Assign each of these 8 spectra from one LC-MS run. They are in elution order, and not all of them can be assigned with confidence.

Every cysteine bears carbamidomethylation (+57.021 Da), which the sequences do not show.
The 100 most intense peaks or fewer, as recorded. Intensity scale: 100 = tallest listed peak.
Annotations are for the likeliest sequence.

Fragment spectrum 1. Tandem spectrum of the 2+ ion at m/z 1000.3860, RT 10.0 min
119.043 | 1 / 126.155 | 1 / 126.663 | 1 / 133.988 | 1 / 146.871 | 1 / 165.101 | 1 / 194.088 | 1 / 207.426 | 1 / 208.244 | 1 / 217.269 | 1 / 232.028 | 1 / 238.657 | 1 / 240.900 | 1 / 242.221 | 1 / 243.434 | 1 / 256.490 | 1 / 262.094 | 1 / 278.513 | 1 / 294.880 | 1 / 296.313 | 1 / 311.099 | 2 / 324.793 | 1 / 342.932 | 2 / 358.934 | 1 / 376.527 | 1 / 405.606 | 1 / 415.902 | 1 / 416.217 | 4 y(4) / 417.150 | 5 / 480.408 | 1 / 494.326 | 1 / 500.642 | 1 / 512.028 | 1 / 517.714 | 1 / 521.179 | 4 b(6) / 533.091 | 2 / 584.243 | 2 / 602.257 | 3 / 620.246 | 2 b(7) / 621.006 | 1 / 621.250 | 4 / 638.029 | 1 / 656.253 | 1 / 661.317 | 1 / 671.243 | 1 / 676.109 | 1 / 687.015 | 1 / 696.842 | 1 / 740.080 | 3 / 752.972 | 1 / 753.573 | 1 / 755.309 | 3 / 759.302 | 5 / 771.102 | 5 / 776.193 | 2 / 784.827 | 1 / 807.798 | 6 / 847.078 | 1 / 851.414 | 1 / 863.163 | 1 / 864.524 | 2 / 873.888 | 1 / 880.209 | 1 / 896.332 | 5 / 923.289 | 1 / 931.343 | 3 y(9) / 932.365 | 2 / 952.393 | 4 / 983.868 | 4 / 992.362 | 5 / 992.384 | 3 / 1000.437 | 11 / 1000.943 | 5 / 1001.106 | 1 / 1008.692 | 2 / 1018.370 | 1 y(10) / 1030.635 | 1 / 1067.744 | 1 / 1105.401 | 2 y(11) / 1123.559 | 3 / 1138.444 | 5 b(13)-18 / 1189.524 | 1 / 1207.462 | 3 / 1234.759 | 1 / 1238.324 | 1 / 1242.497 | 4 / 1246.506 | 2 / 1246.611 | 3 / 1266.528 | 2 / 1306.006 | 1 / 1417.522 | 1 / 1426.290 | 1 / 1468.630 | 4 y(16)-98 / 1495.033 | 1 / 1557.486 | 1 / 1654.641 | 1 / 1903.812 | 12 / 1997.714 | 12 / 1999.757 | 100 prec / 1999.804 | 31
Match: DSGSSSVSSTSSSSSSS[Phospho]PGDK
Certainty: 40%
Alternatives: DSGSSSVSSTSSSSS[Phospho]SSPGDK - 15%; DSGSSSVSSTSSSSSS[Phospho]SPGDK - 10%; DSGSSSVSSTSSS[Phospho]SSSSPGDK - 10%; other - 25%
The peaks do not settle the modification site.

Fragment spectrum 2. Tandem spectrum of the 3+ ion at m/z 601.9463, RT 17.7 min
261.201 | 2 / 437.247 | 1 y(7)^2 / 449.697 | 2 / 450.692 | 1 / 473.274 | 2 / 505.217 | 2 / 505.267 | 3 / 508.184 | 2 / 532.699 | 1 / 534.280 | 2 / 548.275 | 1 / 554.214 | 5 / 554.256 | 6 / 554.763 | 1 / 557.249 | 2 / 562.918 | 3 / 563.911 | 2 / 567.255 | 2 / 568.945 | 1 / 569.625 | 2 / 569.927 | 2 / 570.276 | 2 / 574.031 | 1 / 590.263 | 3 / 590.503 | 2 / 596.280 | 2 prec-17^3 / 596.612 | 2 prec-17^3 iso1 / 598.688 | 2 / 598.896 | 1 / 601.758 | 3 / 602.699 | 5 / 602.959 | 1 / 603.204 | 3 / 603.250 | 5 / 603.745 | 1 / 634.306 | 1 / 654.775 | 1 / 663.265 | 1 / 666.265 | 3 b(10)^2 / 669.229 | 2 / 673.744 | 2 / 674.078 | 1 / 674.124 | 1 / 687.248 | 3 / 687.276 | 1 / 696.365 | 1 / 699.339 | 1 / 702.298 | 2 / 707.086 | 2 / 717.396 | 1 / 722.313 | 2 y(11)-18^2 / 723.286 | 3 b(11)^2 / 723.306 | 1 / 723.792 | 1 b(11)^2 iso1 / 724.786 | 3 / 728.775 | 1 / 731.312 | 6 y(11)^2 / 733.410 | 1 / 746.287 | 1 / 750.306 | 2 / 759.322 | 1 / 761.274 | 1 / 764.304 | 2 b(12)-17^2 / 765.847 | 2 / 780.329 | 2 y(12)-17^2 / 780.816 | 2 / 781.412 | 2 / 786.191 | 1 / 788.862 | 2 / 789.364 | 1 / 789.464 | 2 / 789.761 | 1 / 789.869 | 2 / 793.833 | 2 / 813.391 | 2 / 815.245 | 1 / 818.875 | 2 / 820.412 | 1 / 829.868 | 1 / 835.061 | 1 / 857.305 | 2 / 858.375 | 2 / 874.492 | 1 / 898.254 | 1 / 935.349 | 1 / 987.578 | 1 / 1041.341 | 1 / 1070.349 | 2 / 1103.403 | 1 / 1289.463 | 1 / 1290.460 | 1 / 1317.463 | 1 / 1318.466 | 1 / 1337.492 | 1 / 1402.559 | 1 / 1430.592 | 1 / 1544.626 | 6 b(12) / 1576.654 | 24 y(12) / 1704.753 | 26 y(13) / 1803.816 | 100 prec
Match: VKDEY[Phospho]SERDENVLK
Certainty: 99%

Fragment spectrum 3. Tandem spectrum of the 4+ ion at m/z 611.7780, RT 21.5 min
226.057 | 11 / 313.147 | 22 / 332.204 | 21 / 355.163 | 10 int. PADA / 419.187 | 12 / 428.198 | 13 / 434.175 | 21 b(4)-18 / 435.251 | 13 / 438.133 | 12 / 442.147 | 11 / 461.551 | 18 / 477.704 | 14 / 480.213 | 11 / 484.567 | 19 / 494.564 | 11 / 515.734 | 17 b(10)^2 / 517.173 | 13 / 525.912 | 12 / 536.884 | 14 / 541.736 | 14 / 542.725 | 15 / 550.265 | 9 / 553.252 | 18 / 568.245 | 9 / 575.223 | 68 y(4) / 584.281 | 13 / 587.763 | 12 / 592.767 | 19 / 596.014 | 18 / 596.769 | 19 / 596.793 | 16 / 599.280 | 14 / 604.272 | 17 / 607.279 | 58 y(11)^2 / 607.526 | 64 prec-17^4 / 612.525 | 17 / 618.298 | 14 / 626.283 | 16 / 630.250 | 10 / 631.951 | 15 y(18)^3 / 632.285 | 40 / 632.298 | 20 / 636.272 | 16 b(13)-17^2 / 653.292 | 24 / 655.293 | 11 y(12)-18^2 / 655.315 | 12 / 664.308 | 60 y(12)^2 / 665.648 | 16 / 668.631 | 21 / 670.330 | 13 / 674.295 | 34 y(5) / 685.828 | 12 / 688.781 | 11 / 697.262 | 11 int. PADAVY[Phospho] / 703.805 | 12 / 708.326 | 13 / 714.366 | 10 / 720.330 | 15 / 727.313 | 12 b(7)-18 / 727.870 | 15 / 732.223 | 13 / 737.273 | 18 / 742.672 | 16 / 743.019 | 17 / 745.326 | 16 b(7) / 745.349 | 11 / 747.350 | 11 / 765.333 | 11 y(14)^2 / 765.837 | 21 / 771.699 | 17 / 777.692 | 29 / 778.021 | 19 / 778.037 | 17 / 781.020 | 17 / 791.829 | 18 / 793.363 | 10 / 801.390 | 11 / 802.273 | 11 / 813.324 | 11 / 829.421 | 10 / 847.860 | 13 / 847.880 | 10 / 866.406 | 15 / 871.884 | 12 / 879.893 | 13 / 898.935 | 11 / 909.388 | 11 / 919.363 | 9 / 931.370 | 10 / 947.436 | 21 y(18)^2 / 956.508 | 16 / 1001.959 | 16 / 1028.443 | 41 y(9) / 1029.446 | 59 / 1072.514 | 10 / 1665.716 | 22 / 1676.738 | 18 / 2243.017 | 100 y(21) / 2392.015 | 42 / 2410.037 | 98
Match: NSSYVHGGLDSNGKPADAVY[Phospho]GQK
Certainty: 90%

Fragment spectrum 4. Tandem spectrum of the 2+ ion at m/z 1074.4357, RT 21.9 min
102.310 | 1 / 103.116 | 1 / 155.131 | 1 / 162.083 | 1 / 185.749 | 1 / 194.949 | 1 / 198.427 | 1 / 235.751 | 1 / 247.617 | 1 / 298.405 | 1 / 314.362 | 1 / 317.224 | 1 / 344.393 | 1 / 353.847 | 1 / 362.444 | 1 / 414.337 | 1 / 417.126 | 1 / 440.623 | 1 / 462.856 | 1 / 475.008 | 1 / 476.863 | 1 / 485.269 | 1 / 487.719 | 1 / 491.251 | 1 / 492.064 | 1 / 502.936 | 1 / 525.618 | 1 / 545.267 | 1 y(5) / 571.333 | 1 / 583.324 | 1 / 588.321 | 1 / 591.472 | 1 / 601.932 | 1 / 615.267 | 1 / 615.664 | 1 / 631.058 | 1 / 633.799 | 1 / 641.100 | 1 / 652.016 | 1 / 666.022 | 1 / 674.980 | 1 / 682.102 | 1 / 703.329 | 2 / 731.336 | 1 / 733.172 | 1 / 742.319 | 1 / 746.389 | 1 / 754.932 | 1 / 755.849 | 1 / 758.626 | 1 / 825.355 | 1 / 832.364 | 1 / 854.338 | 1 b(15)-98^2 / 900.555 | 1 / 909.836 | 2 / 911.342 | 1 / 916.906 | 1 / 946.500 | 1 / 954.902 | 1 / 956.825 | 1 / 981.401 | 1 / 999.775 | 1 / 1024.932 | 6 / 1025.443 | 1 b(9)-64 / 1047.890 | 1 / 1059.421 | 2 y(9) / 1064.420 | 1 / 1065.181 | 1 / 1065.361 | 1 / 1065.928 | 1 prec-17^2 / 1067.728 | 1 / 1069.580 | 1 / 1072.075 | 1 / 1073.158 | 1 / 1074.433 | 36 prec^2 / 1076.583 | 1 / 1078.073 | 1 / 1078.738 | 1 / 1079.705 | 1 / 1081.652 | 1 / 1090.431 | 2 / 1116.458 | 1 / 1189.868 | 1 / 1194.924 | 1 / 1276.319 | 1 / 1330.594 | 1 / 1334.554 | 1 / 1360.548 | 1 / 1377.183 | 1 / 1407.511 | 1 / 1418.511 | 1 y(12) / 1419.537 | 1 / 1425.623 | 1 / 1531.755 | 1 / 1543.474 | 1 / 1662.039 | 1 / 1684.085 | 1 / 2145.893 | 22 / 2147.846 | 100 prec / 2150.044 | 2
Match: KDEELDPM[Oxidation]DPSS[Phospho]YSDAPR
Certainty: 30%
Alternatives: KDEELDPM[Oxidation]DPS[Phospho]SYSDAPR - 25%; other - 45%
The peaks do not settle the modification site.

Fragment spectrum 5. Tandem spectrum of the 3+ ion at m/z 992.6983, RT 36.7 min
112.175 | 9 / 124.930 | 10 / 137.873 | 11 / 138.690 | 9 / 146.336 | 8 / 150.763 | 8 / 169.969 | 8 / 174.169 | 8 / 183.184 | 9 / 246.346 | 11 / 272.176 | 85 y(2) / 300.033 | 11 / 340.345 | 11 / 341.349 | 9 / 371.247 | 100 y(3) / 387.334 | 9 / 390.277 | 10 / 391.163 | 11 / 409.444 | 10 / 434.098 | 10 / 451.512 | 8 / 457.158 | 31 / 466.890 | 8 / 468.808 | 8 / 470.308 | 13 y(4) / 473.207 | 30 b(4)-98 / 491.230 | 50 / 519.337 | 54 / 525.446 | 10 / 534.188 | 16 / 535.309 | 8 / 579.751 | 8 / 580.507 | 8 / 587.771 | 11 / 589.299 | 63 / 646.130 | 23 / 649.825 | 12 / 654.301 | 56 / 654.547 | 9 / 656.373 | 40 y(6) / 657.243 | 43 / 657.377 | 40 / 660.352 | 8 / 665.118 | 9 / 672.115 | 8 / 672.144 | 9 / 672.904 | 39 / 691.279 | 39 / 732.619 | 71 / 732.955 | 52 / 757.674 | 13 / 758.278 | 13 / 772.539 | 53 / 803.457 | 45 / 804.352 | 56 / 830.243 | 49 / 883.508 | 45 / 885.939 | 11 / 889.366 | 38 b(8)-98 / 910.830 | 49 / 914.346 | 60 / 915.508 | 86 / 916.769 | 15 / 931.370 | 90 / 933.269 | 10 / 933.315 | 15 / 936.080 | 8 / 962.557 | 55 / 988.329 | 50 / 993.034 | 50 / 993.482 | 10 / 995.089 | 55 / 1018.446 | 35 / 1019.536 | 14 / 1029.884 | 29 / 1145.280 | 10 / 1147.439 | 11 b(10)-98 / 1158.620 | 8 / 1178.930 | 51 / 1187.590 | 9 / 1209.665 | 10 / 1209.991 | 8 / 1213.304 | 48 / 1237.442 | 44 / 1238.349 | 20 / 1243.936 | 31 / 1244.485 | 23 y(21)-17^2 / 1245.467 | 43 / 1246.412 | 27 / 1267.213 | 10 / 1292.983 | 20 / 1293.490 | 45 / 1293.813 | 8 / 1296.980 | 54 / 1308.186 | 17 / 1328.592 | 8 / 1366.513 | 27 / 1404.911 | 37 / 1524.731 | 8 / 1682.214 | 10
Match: [Acetyl]-S[Phospho]DFVESEAEESEEEY[Phospho]NDEGEVVPR
Certainty: 65%
Alternatives: [Acetyl]-SDFVES[Phospho]EAEESEEEY[Phospho]NDEGEVVPR - 15%; [Acetyl]-S[Phospho]DFVESEAEES[Phospho]EEEYNDEGEVVPR - 5%; other - 15%
The peaks do not settle the modification site.

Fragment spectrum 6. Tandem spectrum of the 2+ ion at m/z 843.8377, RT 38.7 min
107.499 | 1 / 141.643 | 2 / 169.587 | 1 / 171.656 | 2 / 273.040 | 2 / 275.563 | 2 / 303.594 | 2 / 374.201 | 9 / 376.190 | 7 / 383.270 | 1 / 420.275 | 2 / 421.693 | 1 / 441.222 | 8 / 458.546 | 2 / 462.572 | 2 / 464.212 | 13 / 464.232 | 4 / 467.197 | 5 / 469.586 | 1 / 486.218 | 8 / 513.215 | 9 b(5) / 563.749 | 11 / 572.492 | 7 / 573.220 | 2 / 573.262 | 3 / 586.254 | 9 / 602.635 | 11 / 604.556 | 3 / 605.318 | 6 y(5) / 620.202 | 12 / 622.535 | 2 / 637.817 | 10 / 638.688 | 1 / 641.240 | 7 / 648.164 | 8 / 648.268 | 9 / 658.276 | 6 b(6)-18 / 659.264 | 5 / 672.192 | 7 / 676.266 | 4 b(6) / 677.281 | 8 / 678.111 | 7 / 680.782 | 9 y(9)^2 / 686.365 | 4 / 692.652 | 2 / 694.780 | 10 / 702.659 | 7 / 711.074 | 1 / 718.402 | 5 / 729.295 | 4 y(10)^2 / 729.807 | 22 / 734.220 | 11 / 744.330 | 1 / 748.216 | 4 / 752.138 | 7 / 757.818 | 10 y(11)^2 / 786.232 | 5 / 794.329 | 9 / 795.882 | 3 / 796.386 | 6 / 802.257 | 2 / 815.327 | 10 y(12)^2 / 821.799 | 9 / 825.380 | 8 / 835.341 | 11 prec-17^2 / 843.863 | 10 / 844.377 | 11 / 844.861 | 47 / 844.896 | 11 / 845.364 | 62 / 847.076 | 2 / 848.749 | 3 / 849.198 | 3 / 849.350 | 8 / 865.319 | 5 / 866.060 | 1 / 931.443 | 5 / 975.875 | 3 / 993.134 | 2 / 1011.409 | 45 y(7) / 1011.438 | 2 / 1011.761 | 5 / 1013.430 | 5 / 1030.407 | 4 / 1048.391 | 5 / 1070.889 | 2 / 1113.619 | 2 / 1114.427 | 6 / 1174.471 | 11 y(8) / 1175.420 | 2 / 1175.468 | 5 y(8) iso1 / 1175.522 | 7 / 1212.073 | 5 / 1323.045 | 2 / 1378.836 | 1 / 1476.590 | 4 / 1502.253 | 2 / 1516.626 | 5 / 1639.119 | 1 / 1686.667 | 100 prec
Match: GDGPWYYY[Phospho]ETIDK
Certainty: 60%
Alternatives: GDGPWYY[Phospho]YETIDK - 30%; GDGPWY[Phospho]YYETIDK - 5%
The peaks do not settle the modification site.

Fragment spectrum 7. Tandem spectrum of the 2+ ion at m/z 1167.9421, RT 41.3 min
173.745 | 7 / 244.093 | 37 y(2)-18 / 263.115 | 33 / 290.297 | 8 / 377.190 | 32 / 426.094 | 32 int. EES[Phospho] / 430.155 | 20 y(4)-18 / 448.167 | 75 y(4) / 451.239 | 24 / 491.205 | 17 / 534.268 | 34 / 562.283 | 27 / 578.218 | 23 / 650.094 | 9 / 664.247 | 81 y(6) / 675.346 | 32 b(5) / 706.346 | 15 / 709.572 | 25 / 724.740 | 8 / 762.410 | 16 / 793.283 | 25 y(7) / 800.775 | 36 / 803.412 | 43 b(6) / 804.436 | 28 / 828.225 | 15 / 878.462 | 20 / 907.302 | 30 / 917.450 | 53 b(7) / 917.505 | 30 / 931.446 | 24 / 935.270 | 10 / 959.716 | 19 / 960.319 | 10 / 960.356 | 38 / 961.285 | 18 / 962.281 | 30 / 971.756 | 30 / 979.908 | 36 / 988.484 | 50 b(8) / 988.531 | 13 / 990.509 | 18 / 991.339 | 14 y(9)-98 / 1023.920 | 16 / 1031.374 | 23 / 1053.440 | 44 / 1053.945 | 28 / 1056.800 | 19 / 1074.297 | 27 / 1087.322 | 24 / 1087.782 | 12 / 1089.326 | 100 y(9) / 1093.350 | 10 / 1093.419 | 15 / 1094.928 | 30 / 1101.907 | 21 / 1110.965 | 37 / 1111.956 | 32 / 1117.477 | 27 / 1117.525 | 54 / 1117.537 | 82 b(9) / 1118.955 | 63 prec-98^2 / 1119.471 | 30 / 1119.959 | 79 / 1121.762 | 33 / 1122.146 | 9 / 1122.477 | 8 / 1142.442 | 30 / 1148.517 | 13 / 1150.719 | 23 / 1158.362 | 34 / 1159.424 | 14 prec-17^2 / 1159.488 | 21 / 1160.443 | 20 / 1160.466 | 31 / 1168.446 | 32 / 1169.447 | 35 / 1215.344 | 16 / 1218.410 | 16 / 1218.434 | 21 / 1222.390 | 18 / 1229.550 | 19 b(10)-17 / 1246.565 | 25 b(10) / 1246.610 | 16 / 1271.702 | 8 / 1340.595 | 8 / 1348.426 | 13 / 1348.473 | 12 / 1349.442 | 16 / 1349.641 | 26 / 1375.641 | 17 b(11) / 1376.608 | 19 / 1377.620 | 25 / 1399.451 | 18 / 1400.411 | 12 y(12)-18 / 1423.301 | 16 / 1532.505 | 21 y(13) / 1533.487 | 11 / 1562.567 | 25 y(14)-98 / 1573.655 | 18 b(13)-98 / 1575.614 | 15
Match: FVEWLQNAEEES[Phospho]ESEGEEN
Certainty: 85%
Alternatives: other - 15%

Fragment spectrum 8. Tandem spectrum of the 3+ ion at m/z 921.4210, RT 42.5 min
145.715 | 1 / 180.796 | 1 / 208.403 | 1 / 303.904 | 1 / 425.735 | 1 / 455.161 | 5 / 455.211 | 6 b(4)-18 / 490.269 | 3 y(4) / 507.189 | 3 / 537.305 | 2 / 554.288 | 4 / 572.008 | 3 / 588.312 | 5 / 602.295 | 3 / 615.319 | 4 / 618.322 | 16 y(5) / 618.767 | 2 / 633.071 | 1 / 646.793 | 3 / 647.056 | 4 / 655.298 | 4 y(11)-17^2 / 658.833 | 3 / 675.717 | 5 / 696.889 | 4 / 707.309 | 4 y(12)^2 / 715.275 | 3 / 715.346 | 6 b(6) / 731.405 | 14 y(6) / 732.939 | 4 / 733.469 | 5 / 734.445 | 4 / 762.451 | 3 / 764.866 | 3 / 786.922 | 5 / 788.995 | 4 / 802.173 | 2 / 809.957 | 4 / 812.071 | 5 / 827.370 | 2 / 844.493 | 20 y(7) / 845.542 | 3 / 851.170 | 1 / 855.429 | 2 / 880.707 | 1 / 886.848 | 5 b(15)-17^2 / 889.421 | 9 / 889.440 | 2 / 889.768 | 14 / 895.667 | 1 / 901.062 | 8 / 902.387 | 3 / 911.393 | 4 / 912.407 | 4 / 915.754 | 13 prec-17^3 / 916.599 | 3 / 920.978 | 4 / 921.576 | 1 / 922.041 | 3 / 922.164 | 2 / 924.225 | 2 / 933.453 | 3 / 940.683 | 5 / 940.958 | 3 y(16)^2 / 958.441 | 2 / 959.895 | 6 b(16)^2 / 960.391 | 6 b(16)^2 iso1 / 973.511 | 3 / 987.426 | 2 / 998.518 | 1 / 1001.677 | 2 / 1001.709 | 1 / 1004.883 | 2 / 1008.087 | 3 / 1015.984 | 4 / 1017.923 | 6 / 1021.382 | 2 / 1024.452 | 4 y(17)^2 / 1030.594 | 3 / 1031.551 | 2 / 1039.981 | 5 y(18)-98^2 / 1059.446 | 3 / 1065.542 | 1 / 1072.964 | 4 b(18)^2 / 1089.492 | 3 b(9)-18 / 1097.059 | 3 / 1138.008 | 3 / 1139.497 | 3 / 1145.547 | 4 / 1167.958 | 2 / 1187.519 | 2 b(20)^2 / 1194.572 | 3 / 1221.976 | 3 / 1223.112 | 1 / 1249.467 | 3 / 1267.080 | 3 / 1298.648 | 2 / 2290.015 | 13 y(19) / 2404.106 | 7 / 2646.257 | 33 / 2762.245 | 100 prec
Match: TEELIES[Phospho]PKLESS[Phospho]EGEIIQTVDR
Certainty: 50%
Alternatives: TEELIES[Phospho]PKLES[Phospho]SEGEIIQTVDR - 35%
The peaks do not settle the modification site.

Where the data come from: The specimen is from Homo sapiens. The sample: strain: HEK293T; material: cell lysate; extract: TiO2 phosphopeptide enrichment. The proteins were cleaved with trypsin.